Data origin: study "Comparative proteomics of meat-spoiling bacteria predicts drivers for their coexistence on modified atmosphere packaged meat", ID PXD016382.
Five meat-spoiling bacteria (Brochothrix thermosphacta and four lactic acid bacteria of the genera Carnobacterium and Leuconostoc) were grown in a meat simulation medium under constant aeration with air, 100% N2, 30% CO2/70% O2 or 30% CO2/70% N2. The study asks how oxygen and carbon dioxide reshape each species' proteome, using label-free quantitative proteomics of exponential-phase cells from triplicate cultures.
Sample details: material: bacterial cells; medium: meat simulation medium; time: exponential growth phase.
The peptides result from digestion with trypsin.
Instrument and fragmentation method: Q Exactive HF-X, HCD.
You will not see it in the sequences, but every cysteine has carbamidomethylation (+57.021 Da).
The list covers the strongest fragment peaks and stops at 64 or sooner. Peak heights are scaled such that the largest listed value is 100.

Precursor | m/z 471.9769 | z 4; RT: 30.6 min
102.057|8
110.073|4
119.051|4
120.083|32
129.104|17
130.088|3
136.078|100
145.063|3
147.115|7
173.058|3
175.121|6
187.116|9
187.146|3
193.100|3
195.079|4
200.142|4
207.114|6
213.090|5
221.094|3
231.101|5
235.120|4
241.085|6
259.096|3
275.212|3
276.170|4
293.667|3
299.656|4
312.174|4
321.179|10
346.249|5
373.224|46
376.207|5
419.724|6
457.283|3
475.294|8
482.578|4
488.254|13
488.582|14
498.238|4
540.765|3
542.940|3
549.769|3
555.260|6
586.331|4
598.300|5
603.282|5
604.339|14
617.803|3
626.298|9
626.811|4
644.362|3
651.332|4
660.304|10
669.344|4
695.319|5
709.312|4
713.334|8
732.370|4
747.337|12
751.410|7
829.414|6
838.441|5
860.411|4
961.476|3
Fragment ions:
| m/z | ion |
|---|---|
| 136.078 | Imm-Y |
| 120.083 | Imm-F |
| 129.104 | y1-18 |
| 604.339 | y5 |
| 488.582 | y13^3 |
| 626.298 | int(PREDGA) |
| 102.057 | a1 |
| 475.294 | y4 |
| 147.115 | y1 |
| 751.410 | y6 |
| 241.085 | b2-18 |
| 419.724 | y7^2 |
| 555.260 | int(PREDG) |
| 838.441 | y7 |
| 231.101 | a2 |
| 346.249 | y3 |
| 376.207 | y6^2 |
| 200.142 | int(AK) |
| 498.238 | int(PRED) |
| 586.331 | y5-18 |
| 732.370 | y13^2 |
| 130.088 | y1-17 |
| 457.283 | y4-18 |
| 259.096 | b2 |
| 293.667 | y5-18^2 |
| 275.212 | y2 |
| 542.940 | y14^3 |
| 173.058 | int(DG) |
| 145.063 | int(DG-28) |
Assignment: EEYPREDGASFEEAKK [99%]
Mods: none
Elemental formula: C81H121N21O31
Bond coverage: 9 of 15
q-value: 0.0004
Organism: Carnobacterium maltaromaticum
Measured neutral mass: 1883.878 Da
Order taken from the database: P4-A9
Probable co-eluting peptide: YGPHTLSGDDPTR, charge 3, m/z 472.56; its peaks: y1 175.121, b2 221.094, y2 276.170, y3 373.224, y4 488.254, y5 603.282, y6 660.304, b6 669.344, y7 747.337, y9 961.476